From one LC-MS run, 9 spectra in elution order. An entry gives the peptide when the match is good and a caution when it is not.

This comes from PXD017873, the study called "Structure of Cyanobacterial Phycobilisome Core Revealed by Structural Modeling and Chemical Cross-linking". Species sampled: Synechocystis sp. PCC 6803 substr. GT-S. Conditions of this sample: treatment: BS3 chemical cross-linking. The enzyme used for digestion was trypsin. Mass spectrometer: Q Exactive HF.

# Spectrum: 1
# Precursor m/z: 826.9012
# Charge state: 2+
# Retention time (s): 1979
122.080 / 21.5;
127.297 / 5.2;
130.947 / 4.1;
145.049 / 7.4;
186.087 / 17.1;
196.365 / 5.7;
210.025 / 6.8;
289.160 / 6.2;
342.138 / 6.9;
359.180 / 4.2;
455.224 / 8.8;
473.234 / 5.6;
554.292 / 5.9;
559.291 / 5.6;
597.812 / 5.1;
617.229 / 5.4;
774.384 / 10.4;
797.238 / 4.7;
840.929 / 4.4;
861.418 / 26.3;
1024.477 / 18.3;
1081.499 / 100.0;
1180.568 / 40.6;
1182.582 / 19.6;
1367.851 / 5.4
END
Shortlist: {"GQSSLVGYSNTQAANR": "99%"}
Formula: C67H109N23O26
Order not fixed by the main ion series: G1-Q2, S3-L5, N10-T11, Q12-A14, N15-R16
Peak identities: 186.087 b2 | 289.160 y2 | 342.138 b4-H2O | 455.224 b5-H2O | 473.234 b5 | 554.292 b6-H2O | 559.291 y5 | 774.384 y7 | 861.418 y8 | 1024.477 y9 | 1081.499 y10 | 1180.568 y11

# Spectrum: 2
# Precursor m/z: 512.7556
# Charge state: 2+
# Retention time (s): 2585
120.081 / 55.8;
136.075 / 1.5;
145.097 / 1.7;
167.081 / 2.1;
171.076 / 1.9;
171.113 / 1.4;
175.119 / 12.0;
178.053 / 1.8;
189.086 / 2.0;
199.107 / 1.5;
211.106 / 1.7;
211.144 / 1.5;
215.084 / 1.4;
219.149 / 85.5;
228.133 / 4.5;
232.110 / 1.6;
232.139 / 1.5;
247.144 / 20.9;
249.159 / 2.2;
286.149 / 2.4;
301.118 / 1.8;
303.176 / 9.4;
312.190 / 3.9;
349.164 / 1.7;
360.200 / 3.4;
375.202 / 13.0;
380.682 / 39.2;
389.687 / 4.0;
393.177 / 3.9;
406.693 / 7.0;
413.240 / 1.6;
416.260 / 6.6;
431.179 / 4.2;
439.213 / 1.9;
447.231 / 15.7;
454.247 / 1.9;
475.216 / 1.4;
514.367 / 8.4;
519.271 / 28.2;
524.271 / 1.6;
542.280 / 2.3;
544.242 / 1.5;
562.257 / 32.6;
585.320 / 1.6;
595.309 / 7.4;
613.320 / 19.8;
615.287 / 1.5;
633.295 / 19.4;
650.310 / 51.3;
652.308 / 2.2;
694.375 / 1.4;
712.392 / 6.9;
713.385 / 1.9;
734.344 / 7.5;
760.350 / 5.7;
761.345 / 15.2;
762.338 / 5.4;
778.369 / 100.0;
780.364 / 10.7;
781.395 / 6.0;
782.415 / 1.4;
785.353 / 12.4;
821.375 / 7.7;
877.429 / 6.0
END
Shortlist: {"FVQMCIQR": "99%"}
Formula: C44H73N13O11S2
Order not fixed by the main ion series: none
Peak identities: 120.081 imm. F | 175.119 y1 | 219.149 a2 | 228.133 internal VQ | 247.144 b2 | 286.149 y2-NH3 | 303.176 y2 | 375.202 b3 | 389.687 y6²⁺ | 416.260 y3 | 519.271 y4 | 650.310 y5 | 761.345 y6-NH3 | 778.369 y6 | 877.429 y7

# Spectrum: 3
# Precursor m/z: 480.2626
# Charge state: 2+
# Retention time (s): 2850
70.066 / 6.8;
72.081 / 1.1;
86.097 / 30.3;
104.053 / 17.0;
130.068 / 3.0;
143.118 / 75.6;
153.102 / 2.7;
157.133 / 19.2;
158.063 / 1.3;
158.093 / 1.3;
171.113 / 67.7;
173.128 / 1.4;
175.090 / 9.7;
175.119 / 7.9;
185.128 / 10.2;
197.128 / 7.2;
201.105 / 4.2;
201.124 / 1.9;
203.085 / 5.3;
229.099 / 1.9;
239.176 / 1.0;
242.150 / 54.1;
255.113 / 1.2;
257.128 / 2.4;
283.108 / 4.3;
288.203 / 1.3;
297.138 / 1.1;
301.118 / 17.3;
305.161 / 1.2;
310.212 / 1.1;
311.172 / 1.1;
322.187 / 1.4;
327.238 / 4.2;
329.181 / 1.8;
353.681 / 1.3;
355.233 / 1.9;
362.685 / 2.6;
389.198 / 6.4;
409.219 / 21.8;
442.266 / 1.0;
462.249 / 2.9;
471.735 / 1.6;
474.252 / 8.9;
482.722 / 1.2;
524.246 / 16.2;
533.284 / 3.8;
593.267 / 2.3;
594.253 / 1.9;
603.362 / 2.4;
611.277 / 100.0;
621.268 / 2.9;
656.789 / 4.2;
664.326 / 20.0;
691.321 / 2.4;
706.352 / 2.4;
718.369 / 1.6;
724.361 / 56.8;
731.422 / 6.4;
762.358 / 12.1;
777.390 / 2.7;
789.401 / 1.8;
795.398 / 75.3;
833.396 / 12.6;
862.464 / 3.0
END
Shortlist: {"PMQALMLR": "55%"}
Peak identities: 70.066 imm. P | 86.097 imm. L/I | 104.053 imm. M | 158.093 y1-NH3 | 175.119 y1 | 201.105 a2 | 229.099 b2 | 288.203 y2 | 524.246 b5-NH3 | 603.362 y5 | 731.422 y6 | 862.464 y7

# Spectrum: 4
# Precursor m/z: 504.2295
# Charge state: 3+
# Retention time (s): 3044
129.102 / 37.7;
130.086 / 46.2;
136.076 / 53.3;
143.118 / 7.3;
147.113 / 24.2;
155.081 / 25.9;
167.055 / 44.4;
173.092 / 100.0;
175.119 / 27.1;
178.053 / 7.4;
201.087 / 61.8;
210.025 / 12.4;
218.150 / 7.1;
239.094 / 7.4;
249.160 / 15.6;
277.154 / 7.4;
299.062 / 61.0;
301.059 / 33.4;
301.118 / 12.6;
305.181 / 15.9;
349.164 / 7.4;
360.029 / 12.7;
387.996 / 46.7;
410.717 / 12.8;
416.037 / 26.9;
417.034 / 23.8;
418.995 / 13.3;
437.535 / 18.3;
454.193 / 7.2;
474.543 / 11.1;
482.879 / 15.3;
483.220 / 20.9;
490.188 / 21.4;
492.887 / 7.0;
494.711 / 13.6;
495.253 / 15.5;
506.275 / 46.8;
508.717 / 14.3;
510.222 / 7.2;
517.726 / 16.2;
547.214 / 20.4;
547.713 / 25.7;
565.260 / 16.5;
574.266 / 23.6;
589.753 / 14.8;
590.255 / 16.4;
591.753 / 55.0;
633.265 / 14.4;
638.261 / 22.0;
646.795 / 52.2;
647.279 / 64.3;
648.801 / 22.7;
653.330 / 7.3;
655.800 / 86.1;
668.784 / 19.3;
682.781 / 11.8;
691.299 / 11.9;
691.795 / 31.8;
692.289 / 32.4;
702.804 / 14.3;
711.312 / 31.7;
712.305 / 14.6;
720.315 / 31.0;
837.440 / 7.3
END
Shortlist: {"AEYLVSYDNLSAK with a calcium ion in place of two protons (+37.947 Da); the site is not settled": "90%"}
Peak identities: 129.102 y1-H2O | 130.086 y1-NH3 | 136.076 imm. Y | 147.113 y1 | 173.092 a2 | 201.087 b2 | 218.150 y2 | 305.181 y3 | 437.535 y11³⁺ | 508.717 y9-H2O²⁺ | 517.726 y9²⁺ | 565.260 y10-H2O²⁺ | 574.266 y10²⁺ | 646.795 y11-H2O²⁺ | 647.279 y11-NH3²⁺ | 655.800 y11²⁺ | 711.312 y12-H2O²⁺ | 720.315 y12²⁺

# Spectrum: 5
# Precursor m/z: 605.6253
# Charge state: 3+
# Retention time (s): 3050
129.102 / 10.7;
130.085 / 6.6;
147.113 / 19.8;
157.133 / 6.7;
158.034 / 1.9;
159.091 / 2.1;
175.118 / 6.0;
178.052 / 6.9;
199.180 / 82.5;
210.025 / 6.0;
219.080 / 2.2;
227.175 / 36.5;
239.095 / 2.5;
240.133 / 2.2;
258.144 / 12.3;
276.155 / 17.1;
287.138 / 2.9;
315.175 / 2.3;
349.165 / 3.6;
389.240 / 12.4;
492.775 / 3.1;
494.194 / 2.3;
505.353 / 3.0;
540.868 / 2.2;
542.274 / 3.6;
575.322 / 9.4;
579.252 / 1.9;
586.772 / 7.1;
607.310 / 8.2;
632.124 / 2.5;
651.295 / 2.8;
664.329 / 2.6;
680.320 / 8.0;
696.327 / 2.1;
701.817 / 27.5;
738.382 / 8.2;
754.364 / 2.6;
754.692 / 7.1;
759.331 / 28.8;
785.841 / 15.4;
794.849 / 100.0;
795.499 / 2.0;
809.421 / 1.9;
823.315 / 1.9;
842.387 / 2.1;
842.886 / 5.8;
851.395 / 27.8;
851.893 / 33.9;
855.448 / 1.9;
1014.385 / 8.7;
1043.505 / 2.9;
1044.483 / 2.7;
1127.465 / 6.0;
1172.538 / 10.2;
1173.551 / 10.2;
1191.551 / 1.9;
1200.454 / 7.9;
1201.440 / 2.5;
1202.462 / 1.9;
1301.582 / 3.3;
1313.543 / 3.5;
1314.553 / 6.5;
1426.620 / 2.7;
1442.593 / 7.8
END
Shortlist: {"ILADTEED(-h2o)HAYWLEK": "70%", "ILADTEE(-h2o)DHAYWLEK": "15%"}
Peak identities, assuming the first: 129.102 y1-H2O | 130.085 y1-NH3 | 147.113 y1 | 159.091 imm. W | 199.180 a2 | 227.175 b2 | 258.144 y2-H2O | 276.155 y2 | 389.240 y3 | 575.322 y4 | 586.772 y9²⁺ | 651.295 y10²⁺ | 701.817 y11²⁺ | 738.382 y5 | 754.364 b7-H2O | 759.331 y12²⁺ | 785.841 y13-H2O²⁺ | 794.849 y13²⁺ | 809.421 y6 | 842.387 y14-H2O²⁺ | 842.886 y14-NH3²⁺ | 851.395 y14²⁺ | 851.893 y14²⁺ iso1 | 1043.505 y8 | 1172.538 y9 | 1173.551 y9 iso1 | 1301.582 y10 | 1426.620 b12

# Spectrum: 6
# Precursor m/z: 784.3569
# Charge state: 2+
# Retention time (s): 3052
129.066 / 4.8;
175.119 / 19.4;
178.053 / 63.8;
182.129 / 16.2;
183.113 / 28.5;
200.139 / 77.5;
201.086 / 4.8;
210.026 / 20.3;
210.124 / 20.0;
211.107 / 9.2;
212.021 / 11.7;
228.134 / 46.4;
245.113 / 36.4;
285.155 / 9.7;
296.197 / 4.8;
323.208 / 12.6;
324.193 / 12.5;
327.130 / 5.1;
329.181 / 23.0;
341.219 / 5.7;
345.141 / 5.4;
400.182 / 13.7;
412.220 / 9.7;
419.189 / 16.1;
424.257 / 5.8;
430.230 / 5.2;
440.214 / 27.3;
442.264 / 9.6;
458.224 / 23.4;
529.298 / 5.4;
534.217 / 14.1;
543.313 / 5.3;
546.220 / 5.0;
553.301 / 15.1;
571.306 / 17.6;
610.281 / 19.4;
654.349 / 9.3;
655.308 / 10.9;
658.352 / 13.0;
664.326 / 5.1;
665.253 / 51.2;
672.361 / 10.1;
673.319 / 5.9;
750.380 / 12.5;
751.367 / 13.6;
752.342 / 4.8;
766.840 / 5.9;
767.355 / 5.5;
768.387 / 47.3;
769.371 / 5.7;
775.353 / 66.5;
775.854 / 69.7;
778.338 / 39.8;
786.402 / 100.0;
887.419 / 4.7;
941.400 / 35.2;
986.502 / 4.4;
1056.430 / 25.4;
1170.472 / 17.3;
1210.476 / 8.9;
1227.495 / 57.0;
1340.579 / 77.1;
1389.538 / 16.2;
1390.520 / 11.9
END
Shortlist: {"QVLGNDYIMDS(fo)ER": "90%"}
Formula: C65H102N18O25S
Order not fixed by the main ion series: Q1-V2, S11-E12
Peak identities: 175.119 y1 | 200.139 a2 | 210.124 b2-H2O | 211.107 b2-NH3 | 228.134 b2 | 285.155 internal LGN | 323.208 b3-H2O | 324.193 b3-NH3 | 341.219 b3 | 400.182 internal LGND | 419.189 y3 | 534.217 y4 | 610.281 b6-NH3 | 665.253 y5 | 775.353 p-H2O²⁺ | 775.854 p-H2O²⁺ iso1 | 778.338 y6 | 941.400 y7 | 1056.430 y8 | 1170.472 y9 | 1210.476 y10-NH3 | 1227.495 y10 | 1340.579 y11

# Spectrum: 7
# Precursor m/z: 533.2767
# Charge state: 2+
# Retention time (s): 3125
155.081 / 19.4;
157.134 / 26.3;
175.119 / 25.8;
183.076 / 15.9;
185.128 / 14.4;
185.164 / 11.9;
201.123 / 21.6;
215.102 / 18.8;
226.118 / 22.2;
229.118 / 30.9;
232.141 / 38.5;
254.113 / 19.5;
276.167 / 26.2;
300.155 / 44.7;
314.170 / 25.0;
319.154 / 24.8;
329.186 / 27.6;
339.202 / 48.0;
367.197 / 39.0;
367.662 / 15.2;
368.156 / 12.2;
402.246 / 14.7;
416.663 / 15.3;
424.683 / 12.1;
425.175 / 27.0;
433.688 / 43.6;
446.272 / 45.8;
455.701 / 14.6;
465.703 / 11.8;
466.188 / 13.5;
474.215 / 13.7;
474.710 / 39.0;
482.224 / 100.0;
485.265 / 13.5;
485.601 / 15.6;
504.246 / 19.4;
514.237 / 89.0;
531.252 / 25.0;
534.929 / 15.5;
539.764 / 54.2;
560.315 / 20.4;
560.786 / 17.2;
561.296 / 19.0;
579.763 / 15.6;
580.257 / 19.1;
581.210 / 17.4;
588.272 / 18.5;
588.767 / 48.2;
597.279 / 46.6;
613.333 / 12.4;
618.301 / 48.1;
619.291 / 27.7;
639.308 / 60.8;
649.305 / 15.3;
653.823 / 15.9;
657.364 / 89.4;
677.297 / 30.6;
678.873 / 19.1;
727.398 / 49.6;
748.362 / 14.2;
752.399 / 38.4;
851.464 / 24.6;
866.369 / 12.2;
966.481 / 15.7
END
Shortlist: {"VDVITDFTR": "75%"}
Peak identities: 175.119 y1 | 215.102 b2 | 276.167 y2 | 314.170 b3 | 639.308 y5 | 752.399 y6 | 851.464 y7 | 966.481 y8

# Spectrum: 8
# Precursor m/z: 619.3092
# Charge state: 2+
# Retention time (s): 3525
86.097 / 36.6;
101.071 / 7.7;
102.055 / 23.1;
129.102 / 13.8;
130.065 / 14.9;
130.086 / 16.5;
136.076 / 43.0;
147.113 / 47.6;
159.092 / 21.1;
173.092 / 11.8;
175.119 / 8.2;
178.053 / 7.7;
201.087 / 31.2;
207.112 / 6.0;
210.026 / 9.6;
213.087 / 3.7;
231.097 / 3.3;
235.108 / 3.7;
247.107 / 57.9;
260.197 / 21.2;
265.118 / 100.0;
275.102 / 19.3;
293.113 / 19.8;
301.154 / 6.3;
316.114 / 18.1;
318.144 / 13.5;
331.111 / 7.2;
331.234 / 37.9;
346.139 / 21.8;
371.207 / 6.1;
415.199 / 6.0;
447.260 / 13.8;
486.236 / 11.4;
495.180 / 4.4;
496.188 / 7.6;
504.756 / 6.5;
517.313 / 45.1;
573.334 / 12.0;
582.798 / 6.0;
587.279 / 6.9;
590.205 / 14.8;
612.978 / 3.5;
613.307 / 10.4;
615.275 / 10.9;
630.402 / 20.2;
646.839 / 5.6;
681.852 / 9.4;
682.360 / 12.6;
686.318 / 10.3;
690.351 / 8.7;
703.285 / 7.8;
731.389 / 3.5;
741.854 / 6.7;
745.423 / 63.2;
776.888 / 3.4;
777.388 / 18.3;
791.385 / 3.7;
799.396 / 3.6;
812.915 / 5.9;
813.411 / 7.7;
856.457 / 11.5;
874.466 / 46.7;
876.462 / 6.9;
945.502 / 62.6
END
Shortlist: {"EYAEDIWAIK": "99%"}
Formula: C58H84N12O18
Order not fixed by the main ion series: E1-Y2
Peak identities: 86.097 imm. L/I | 102.055 a1 | 129.102 y1-H2O | 130.086 y1-NH3 | 136.076 imm. Y | 147.113 y1 | 159.092 imm. W | 173.092 internal AE-CO | 201.087 internal AE | 207.112 internal YA-CO | 235.108 internal YA | 260.197 y2 | 265.118 a2 | 275.102 b2-H2O | 293.113 b2 | 316.114 internal AED | 331.234 y3 | 346.139 b3-H2O | 371.207 internal IWA | 415.199 internal DIW | 486.236 internal DIWA | 517.313 y4 | 590.205 b5-H2O | 630.402 y5 | 745.423 y6 | 856.457 y7-H2O | 874.466 y7 | 945.502 y8

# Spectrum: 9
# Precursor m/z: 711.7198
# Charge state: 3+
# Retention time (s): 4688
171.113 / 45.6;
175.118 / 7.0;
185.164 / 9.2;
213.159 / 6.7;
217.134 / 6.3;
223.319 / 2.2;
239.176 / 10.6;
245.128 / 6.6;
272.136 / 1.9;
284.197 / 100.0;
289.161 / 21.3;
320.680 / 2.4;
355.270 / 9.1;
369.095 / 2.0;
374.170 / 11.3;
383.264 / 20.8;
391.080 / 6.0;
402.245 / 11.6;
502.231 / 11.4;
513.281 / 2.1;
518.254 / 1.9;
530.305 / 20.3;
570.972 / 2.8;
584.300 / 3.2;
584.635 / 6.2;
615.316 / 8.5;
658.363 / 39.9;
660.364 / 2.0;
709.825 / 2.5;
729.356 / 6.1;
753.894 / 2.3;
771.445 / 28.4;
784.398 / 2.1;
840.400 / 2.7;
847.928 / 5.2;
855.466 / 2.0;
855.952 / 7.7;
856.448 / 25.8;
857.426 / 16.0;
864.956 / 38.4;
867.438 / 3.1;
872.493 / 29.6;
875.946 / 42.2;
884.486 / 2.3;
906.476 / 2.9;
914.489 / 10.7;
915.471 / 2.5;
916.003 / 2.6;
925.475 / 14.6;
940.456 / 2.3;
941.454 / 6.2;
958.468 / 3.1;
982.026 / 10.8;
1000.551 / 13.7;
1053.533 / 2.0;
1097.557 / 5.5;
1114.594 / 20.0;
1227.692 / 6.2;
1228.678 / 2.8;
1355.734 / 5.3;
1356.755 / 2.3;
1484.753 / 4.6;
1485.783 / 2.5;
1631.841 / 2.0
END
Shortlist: no reliable match